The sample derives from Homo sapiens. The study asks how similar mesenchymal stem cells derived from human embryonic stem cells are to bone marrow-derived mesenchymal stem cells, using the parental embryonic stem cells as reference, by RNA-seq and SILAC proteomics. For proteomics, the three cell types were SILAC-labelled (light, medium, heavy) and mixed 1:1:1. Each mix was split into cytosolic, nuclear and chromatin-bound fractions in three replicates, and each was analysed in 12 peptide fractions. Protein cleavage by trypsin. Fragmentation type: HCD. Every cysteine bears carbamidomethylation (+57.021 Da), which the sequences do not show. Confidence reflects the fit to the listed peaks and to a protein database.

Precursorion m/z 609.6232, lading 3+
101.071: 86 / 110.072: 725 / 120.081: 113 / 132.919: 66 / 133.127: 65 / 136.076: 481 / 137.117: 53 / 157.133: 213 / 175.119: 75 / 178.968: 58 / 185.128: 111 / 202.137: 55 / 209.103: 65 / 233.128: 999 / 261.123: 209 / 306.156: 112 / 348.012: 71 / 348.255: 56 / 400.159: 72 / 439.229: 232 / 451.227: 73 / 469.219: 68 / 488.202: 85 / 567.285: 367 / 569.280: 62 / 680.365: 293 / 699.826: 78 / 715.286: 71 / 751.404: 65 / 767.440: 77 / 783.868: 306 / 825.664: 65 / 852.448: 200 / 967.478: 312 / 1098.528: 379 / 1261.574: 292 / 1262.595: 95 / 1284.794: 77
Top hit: PYPAHYMDTAIQTYR (very high, 99%)
Modifications: none
Matched intensity: 85%
Backbone bonds with an ion: 11 of 14
Protein: Trafficking protein particle complex subunit 8 (TRAPPC8, Q9Y2L5)
Residues: 479-493
Measured neutral mass: 1825.848 Da
Residues whose order the peaks leave open: P1-Y2, P3-A4, T13-Y14
Labelled peaks:
  101.071 immonium Q
  110.072 immonium H
  136.076 immonium Y
  157.133 internal-AI-CO
  175.119 y1
  185.128 internal-AI
  209.103 internal-AH
  233.128 a2
  261.123 b2
  306.156 internal-PAH
  439.229 y3
  469.219 internal-YPAH
  488.202 b8²⁺
  567.285 y4
  680.365 y5
  699.826 y11²⁺
  715.286 internal-PAHYMD
  751.404 y6
  783.868 y13²⁺
  852.448 y7
  967.478 y8
  1098.528 y9
  1261.574 y10